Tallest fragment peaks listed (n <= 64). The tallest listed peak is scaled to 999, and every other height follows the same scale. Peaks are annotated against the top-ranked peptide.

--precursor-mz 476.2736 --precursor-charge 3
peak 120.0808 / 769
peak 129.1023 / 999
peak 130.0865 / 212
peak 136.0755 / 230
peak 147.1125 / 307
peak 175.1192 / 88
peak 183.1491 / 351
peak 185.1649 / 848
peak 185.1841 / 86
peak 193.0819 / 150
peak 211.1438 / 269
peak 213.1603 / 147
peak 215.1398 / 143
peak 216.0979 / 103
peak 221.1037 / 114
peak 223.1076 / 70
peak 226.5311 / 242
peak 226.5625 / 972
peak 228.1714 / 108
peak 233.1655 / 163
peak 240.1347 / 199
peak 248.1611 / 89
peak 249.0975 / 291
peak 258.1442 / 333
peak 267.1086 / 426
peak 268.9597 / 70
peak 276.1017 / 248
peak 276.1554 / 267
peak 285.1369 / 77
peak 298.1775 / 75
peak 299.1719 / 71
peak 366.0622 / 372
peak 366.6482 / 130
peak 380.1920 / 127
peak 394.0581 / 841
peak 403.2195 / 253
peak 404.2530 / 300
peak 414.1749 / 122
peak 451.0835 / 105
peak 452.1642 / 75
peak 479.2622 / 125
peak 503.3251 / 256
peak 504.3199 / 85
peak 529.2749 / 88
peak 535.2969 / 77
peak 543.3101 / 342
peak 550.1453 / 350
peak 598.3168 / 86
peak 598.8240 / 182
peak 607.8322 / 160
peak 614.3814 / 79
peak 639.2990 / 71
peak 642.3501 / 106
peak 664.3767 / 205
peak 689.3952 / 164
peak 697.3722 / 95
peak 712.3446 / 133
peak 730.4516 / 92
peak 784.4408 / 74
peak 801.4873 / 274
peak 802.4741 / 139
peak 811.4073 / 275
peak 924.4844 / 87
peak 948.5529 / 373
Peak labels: 147.1125 y1 +K, 276.1554 y2 +E, 404.2530 y3 +K, 503.3251 y4 +V, 730.4516 y6 +NI, 801.4873 y7 +A, 948.5529 y8 +F, 543.3101 y9(2+) +H, 607.8322 y10(2+) +E, 664.3767 y11(2+) +I, 213.1603 b2 +VI, 479.2622 b4 +EH, 240.1347 b4(2+), 697.3722 b6 +FA, 811.4073 b7 +N, 924.4844 b8 +I, 129.1023 y1-H2O, 130.0865 y1-NH3, 258.1442 y2-H2O, 784.4408 y7-NH3, 598.8240 y10-H2O(2+), 185.1649 a2, 228.1714 VK internal, 249.0975 EH-H2O internal, 267.1086 EH internal, 285.1369 HF internal, 299.1719 ANI internal, 380.1920 IEH internal, 414.1749 EHF internal, 120.0808 immonium F
Call: VIEHFANIVKEK (very strong, 99%)
Mods: none
Chemical formula: C66H107N17O18
Calculated mass: 1425.7980 Da
Mass error: +0.7 ppm
Backbone bonds with an ion: 11 of 11
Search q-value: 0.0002
Protein match: Isoleucine--tRNA ligase (ileS, A0ABX5QSI5)
Neutral mass: 1425.799 Da
Order taken from the database: none

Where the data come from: The material is from Fervidobacterium changbaicum. Proteins were cut into peptides with trypsin. Recorded on Orbitrap Exploris 480.